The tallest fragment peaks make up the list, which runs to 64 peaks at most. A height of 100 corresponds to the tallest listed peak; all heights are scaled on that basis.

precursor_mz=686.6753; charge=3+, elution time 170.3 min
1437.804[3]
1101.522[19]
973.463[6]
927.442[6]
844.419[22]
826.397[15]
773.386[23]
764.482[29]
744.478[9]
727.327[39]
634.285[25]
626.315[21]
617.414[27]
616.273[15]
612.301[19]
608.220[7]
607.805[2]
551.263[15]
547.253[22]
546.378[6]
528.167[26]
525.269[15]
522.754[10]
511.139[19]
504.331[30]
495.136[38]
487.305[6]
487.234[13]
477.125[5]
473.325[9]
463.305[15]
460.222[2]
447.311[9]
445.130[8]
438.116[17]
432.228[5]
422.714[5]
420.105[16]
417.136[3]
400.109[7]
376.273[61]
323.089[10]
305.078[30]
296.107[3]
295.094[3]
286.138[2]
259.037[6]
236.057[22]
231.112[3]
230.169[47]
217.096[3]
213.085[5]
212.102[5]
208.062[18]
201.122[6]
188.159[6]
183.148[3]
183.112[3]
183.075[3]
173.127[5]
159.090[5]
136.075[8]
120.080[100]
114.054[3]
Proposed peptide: [TMT6plex]-SDDSPLEAGLAFTC[Methylthio]K[TMT6plex]
ID confidence: 99%
Calculated monoisotopic mass: 2057.0215 Da
Error: -8.5 ppm
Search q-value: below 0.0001
Source protein: Sarcosine dehydrogenase, mitochondrial (Sardh, Q64380)
Residues: 787-801
Species: Rattus norvegicus
Precursor neutral mass: 2057.004 Da
Residues whose order the peaks leave open: S1-D2, P5-L6, A8-G9
Annotated peaks:
- 120.080: immonium F
- 230.169: whole tag
- 376.273: y1
- 422.714: y5++
- 432.228: b2
- 525.269: y2
- 547.253: b3
- 607.805: y9++
- 616.273: b4-H2O
- 626.315: y3
- 634.285: b4
- 773.386: y4
- 844.419: b6
- 973.463: b7
- 1101.522: b9

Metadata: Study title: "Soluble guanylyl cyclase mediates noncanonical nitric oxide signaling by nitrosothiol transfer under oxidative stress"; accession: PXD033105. Species listed for the study: Mus musculus and Rattus norvegicus. The study asks how soluble guanylyl cyclase (GC1) alpha subunit transfers nitrosothiols to other proteins (transnitrosation) under oxidative stress, including to oxidized thioredoxin 1 and RhoA. Cysteine S-nitrosation targets were identified by TMT-labelled quantitative proteomics with biotin-switch enrichment of modified peptides. Enzyme: trypsin. The instrument was Q Exactive HF.